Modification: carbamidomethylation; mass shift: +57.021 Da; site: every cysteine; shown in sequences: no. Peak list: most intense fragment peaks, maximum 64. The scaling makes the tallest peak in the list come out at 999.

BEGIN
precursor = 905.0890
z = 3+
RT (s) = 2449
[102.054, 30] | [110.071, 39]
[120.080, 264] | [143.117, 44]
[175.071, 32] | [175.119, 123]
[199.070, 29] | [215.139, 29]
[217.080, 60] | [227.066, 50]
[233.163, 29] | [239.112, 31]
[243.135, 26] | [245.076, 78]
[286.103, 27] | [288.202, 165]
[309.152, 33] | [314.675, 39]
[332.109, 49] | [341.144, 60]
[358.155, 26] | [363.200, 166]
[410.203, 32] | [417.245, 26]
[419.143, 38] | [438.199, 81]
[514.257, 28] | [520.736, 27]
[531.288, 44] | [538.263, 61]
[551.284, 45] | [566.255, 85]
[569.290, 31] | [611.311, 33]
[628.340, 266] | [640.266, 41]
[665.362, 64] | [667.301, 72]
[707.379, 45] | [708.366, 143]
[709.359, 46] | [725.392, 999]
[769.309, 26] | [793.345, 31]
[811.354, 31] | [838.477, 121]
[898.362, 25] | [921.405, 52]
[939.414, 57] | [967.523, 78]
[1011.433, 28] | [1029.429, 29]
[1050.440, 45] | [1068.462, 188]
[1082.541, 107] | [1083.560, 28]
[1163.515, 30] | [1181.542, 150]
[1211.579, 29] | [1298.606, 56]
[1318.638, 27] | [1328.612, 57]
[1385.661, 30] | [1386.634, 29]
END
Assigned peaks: 175.119 -> y1 | 288.202 -> y2 | 417.245 -> y3 | 531.288 -> y4 | 628.340 -> y5 | 314.675 -> y5 2+ | 725.392 -> y6 | 363.200 -> y6 2+ | 838.477 -> y7 | 967.523 -> y8 | 1082.541 -> y9 | 1211.579 -> y10 | 1298.606 -> y11 | 1385.661 -> y12 | 566.255 -> b5 | 667.301 -> b6 | 811.354 -> b8 | 939.414 -> b9 | 1068.462 -> b10 | 1181.542 -> b11 | 1328.612 -> b12 | 514.257 -> y4-NH3 | 611.311 -> y5-NH3 | 707.379 -> y6-H2O | 708.366 -> y6-NH3 | 793.345 -> b8-H2O | 921.405 -> b9-H2O | 1050.440 -> b10-H2O | 143.117 -> a2 | 538.263 -> a5 | 175.071 -> int. SS | 199.070 -> int. SE-H2O | 215.139 -> int. LE-CO | 217.080 -> int. SE | 227.066 -> int. ED-H2O | 239.112 -> int. HT | 243.135 -> int. LE | 245.076 -> int. ED | 332.109 -> int. SED | 341.144 -> int. PNE | 419.143 -> int. SSED | 438.199 -> int. PPNE | 551.284 -> int. PPNEI | 102.054 -> immonium E | 110.071 -> immonium H | 120.080 -> immonium F
Likeliest peptide: GLEEHTGSQELFSSEDELPPNEIR
Confidence: 99%
Could also be: -
Monoisotopic mass: 2712.2515 Da; Error: -2.3 ppm; Explained intensity: 88%; Bonds covered: 18 of 23; Observed mass: 2712.245 Da

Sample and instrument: Recorded for this sample: run type: standard. Fragmentation mode: HCD. Sample: chemically synthesised peptides.